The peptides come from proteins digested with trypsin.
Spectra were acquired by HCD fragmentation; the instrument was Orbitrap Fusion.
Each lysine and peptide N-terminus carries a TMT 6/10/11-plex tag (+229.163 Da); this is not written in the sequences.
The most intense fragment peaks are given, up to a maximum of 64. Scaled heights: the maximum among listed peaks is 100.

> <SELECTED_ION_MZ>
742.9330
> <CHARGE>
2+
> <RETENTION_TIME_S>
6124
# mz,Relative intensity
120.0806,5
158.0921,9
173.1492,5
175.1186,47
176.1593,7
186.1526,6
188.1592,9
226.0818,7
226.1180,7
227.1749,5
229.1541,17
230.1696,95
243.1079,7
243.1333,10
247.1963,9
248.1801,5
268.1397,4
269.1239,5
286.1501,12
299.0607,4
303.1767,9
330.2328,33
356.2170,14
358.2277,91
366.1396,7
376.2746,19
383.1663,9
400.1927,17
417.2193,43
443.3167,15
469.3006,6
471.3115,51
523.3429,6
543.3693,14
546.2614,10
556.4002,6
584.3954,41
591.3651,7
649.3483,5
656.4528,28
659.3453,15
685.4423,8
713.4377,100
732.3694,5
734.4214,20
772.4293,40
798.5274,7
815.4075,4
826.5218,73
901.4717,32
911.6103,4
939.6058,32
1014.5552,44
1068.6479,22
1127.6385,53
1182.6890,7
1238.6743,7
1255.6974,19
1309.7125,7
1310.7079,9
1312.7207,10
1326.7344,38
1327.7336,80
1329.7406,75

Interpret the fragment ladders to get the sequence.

The precursor m/z of 742.9330 at charge 2+ translates to a neutral mass of 1483.851 Da.

With water plus a proton (19.018) as the starting point, the y ladder from the C-terminus reads:
y1 175.1186: +156.1008 = R
y2 303.1767: +128.0581 = Q
y3 417.2193: +114.0426 = N
y4 546.2614: +129.0421 = E
y5 659.3453: +113.0839 = L/I
y6 772.4293: +113.0840 = L/I
y7 901.4717: +129.0424 = E
y8 1014.5552: +113.0835 = L/I
y9 1127.6385: +113.0833 = L/I
Spacing between the final y ion and MH+: 357.22 = Q with the terminal +229.16

b ions read from the N-terminal end; the starting point is a proton (1.007):
b1 358.2277: +357.2204 = Q with the terminal +229.16
b2 471.3115: +113.0838 = L/I
b3 584.3954: +113.0839 = L/I
b4 713.4377: +129.0423 = E
b5 826.5218: +113.0841 = L/I
b6 939.6058: +113.0840 = L/I
b7 1068.6479: +129.0421 = E
b8 1182.6890: +114.0411 = N
Taking water and the last b ion from MH+ leaves 284.16 = a gap, perhaps Q + R

The match is QLLELLENQR (calculated mass 1483.856 Da). The steps do not tell L from I, so the letters chosen there are not shown by the ladders.

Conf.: 99%
Assignments:
158.0921: y1-NH3
175.1186: y1
227.1749: LL internal
230.1696: whole tag
243.1079: NQ internal
243.1333: LE internal
286.1501: y2-NH3
303.1767: y2
330.2328: a1
356.2170: LLE internal
358.2277: b1
400.1927: y3-NH3
417.2193: y3
443.3167: a2
469.3006: LLEL internal
471.3115: b2
546.2614: y4
556.4002: a3
584.3954: b3
659.3453: y5
685.4423: a4
713.4377: b4
734.4214: precursor-NH3++
772.4293: y6
798.5274: a5
826.5218: b5
901.4717: y7
911.6103: a6
939.6058: b6
1014.5552: y8
1068.6479: b7
1127.6385: y9
1182.6890: b8